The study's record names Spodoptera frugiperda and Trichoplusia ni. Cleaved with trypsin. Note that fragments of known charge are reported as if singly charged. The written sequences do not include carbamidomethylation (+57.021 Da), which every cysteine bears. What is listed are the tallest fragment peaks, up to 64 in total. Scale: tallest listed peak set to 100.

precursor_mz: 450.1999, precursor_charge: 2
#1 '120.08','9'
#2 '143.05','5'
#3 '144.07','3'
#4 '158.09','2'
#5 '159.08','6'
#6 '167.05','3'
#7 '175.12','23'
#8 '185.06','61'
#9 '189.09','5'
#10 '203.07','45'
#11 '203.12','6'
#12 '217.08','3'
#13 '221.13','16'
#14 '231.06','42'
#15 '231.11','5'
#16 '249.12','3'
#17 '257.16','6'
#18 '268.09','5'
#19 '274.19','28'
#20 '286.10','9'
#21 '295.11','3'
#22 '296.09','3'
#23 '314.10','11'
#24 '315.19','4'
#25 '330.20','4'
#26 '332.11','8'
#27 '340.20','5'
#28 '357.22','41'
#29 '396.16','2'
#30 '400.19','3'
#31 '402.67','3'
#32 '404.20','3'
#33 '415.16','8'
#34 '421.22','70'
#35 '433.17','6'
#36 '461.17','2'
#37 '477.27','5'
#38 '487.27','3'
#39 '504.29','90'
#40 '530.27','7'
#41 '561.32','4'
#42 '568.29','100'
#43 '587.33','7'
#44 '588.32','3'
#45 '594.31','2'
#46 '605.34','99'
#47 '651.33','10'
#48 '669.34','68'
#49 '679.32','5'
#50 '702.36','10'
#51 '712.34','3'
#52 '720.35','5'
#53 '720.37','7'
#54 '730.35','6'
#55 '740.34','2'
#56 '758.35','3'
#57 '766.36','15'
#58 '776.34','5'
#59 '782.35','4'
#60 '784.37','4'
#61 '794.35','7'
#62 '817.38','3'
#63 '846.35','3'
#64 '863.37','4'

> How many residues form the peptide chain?
It has 7 residues.

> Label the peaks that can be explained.
* 120.08 = immonium F
* 158.09 = y1-NH3
* 175.12 = y1
* 189.09 = int(DT-CO)
* 203.07 = a2
* 217.08 = int(DT)
* 221.13 = int(TF-CO)
* 231.06 = b2
* 231.11 = int(TF-H2O)
* 249.12 = int(TF)
* 257.16 = y2-NH3
* 274.19 = y2
* 295.11 = int(FM[Oxidation])
* 314.10 = b3-H2O
* 332.11 = b3
* 357.22 = y3-CH4SO
* 396.16 = int(TFM[Oxidation])
* 404.20 = y3-NH3
* 421.22 = y3
* 461.17 = b4-H2O
* 504.29 = y4-CH4SO
* 568.29 = y4
* 605.34 = y5-CH4SO
* 651.33 = y5-H2O
* 669.34 = y5
* 720.37 = y6-CH4SO
* 766.36 = y6-H2O
* 784.37 = y6

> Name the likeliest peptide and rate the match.
DDTFM[Oxidation]VR (confidence 99%)